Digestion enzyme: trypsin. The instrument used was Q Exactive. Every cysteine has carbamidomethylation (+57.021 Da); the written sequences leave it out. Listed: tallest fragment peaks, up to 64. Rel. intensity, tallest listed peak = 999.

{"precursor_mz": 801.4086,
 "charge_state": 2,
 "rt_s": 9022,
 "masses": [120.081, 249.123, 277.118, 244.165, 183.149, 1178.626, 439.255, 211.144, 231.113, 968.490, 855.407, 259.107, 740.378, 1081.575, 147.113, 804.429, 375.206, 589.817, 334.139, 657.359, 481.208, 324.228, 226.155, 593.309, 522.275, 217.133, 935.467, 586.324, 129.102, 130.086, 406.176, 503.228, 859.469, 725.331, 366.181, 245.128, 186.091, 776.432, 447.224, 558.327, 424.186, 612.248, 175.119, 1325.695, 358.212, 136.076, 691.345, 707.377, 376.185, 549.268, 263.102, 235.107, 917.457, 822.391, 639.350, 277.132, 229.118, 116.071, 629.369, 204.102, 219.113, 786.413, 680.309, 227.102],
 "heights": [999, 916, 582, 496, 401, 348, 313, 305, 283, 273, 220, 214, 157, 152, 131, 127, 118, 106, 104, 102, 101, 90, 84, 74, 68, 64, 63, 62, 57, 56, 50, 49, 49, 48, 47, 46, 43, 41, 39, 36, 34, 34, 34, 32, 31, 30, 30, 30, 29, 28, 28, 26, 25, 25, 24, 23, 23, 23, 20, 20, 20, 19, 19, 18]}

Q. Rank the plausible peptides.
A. EFFPLLDFAFMPK
Assignment confidence: high

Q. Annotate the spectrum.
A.
  147.113 y1
  244.165 y2
  375.206 y3
  522.275 y4
  593.309 y5
  740.378 y6
  855.407 y7
  968.490 y8
  1081.575 y9
  1178.626 y10
  589.817 y10++
  1325.695 y11
  277.118 b2
  424.186 b3
  129.102 y1-H2O
  130.086 y1-NH3
  226.155 y2-H2O
  259.107 b2-H2O
  406.176 b3-H2O
  503.228 b4-H2O
  249.123 a2
  183.149 int(PL-CO)
  211.144 int(PL)
  217.133 int(FP-CO)
  219.113 int(FA)
  229.118 int(LD)
  235.107 int(DF-CO)
  245.128 int(FP)
  263.102 int(DF)
  324.228 int(PLL)
  334.139 int(DFA)
  358.212 int(FPL)
  366.181 int(FAF)
  376.185 int(LDF)
  439.255 int(PLLD)
  447.224 int(LDFA)
  481.208 int(DFAF)
  586.324 int(PLLDF)
  657.359 int(PLLDFA)
  120.081 immonium F

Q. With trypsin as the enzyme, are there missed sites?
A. It has none.

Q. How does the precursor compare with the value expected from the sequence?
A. The theoretical m/z is 801.4073, which gives an error of +1.7 ppm.

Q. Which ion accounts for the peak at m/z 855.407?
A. The signal at m/z 855.407 is annotated y7: the last 7 residues (DFAFMPK), charge 1+.

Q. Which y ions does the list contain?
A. y1, y2, y3, y4, y5, y6, y7, y8, y9, y10 and y11.